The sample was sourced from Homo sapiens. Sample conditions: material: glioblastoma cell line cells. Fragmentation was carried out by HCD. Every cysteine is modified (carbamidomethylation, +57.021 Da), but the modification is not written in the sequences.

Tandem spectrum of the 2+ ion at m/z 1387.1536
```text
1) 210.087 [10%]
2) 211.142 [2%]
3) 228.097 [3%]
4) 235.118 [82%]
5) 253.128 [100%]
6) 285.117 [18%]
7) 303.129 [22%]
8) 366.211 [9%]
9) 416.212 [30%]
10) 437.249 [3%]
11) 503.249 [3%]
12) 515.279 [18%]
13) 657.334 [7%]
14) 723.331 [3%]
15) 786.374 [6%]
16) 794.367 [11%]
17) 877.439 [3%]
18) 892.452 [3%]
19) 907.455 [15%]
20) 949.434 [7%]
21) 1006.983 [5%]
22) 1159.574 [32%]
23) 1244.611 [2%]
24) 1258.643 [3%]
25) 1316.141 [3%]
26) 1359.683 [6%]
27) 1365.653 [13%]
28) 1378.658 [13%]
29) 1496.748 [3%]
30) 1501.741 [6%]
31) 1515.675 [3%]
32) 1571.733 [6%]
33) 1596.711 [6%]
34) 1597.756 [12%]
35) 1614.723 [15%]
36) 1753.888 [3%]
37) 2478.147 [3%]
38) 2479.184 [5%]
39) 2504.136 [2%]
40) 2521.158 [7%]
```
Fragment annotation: y2 (253.128), y3 (366.211), y4 (437.249), y6 (657.334), y7 (786.374), y8 (949.434), y10 (1159.574), y11 (1258.643), y12 (1359.683), y13 (1496.748), y16 (1753.888), y16(2+) (877.439), y19(2+) (1006.983), b3 (303.129), b4 (416.212), b5 (515.279), b15 (1515.675), b16 (1614.723), b24 (2521.158), y2-H2O (235.118), b2-H2O (228.097), b3-H2O (285.117), b16-H2O (1596.711), int PI (211.142), int PIYE (503.249), int PIYEGY (723.331)
Best hit: [Carbamyl]-TTGIVMDSGDGVTHTVPIYEGYALPH [0.99]
Modifications: carbamylation on the N-terminus; Chemical formula: C122H185N31O41S; Neutral mass: 2772.293 Da; Order not fixed by the main ion series: T1-G3, M6-D7, S8-D10, G11-T13, P17-I18, G21-Y22, P25-H26